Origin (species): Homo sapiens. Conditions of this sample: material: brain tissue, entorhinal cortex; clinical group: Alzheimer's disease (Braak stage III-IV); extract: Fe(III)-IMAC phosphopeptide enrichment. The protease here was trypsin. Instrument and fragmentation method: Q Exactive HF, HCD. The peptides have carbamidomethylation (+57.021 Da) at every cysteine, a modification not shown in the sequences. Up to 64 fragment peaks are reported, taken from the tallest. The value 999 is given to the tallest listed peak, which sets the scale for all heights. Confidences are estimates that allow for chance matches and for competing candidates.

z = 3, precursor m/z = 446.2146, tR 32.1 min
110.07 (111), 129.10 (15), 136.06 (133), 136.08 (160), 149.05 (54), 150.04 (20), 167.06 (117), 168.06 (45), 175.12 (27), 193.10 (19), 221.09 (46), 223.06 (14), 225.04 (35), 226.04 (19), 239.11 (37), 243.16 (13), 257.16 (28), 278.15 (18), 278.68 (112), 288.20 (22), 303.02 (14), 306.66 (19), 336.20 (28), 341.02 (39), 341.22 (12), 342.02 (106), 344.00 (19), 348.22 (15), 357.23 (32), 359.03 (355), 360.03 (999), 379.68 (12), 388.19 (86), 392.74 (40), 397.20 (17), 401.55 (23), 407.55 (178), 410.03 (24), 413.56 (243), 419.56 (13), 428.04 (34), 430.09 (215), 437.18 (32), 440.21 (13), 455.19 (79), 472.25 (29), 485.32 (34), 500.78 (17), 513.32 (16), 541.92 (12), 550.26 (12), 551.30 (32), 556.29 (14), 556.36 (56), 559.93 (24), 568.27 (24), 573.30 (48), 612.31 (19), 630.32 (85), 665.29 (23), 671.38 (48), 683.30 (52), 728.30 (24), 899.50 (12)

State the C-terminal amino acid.
R, arginine.

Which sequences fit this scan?
  HTTDLDAS(ph)KIR	near certain

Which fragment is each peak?
| m/z | ion |
|---|---|
| 110.07 | imm H |
| 175.12 | y1 |
| 239.11 | b2 |
| 243.16 | y4-H3PO4 2+ |
| 278.68 | y5-H3PO4 2+ |
| 288.20 | y2 |
| 336.20 | y6-H3PO4 2+ |
| 392.74 | y7-H3PO4 2+ |
| 413.56 | parent-H3PO4 3+ |
| 437.18 | b4-H2O |
| 440.21 | parent-H2O 3+ |
| 455.19 | b4 |
| 485.32 | y4-H3PO4 |
| 500.78 | y9-H3PO4 2+ |
| 550.26 | b5-H2O |
| 551.30 | y10-H3PO4 2+ |
| 556.36 | y5-H3PO4 |
| 568.27 | b5 |
| 665.29 | b6-H2O |
| 671.38 | y6-H3PO4 |
| 683.30 | b6 |
| 899.50 | y8-H3PO4 |

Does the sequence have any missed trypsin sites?
After K9; 1 in total.

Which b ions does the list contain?
b2, b4, b5 and b6.

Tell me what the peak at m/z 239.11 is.
The peak at m/z 239.11 comes from b2, that is, the first 2 residues (HT), charge 1+.

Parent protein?
Creatine kinase U-type, mitochondrial (CKMT1A, P12532), residues 140 to 150.